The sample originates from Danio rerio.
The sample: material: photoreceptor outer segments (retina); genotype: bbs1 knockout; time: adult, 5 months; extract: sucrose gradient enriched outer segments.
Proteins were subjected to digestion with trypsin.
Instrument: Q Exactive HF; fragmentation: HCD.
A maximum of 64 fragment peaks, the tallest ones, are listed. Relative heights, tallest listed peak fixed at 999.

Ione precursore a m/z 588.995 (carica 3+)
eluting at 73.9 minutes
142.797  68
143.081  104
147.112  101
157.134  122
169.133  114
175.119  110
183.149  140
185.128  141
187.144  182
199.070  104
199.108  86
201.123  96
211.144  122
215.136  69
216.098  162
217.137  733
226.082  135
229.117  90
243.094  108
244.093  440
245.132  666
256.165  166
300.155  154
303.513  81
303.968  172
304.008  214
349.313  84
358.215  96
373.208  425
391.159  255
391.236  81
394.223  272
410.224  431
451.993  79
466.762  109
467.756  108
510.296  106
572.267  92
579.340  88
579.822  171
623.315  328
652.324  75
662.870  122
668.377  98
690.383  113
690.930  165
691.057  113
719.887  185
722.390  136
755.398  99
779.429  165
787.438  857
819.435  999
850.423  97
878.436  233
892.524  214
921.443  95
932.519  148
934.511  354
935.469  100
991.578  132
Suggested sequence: AALAGGTTMVIGHVLPEK, good
Modifications: none
Chemical formula: C78H133N21O23S
Intensity explained: 14%
Backbone bonds with an ion: 9 of 17
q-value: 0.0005
Precursor neutral mass: 1763.963 Da
Assigned peaks: 147.112 (y1), 373.208 (y3), 779.429 (y7), 892.524 (y8), 991.578 (y9), 662.870 (y12(2+)), 719.887 (y14(2+)), 755.398 (y15(2+)), 143.081 (b2), 256.165 (b3)